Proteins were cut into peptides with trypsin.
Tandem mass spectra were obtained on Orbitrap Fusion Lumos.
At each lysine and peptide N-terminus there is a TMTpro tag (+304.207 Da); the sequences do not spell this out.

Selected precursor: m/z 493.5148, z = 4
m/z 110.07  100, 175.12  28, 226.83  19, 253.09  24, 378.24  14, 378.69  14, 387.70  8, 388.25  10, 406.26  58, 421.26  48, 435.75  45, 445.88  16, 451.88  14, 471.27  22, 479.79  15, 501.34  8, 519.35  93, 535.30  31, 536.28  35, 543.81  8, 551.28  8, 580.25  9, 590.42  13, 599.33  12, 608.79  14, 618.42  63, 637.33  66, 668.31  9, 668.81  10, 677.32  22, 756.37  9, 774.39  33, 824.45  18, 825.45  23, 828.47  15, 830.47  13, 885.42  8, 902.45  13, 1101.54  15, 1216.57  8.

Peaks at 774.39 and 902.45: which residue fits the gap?
Gap: 128.06 | Match: glutamine (Q) | Residue mass: 128.06

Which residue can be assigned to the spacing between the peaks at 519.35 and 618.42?
With a residue mass of 99.07, valine (V) matches the gap of 99.07.

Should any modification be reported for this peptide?
No, none to report.

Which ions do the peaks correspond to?
175.12 is y1, 421.26 is y3, 536.28 is y4, 637.33 is y5, 774.39 is y6, 387.70 is y6++, 902.45 is y7, 1101.54 is y9, 551.28 is y9++, 1216.57 is y10, 608.79 is y10++, 677.32 is y11++, 451.88 is y11+++, 406.26 is b1, 519.35 is b2, 618.42 is b3, 378.24 is b4++, 435.75 is b5++, 471.27 is b6++, 535.30 is b7++, 599.33 is b8++, 756.37 is y6-H2O, 378.69 is y6-H2O++, 885.42 is y7-NH3, 668.31 is y11-H2O++, 668.81 is y11-NH3++, 501.34 is b2-H2O, 590.42 is a3, 253.09 is int HD, 110.07 is H immonium

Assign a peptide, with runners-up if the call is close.
- TLVHDAQQHTDFVR - very high, 99%

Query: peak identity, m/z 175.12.
That's y1 at m/z 175.12, in other words the last residue (R), charge 1+.

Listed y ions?
y1, y3, y4, y5, y6, y7, y9, y10 and y11.

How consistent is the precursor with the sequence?
Calc. m/z 493.5146, error +0.3 ppm.

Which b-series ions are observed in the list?
b1, b2, b3, b4, b5, b6, b7 and b8.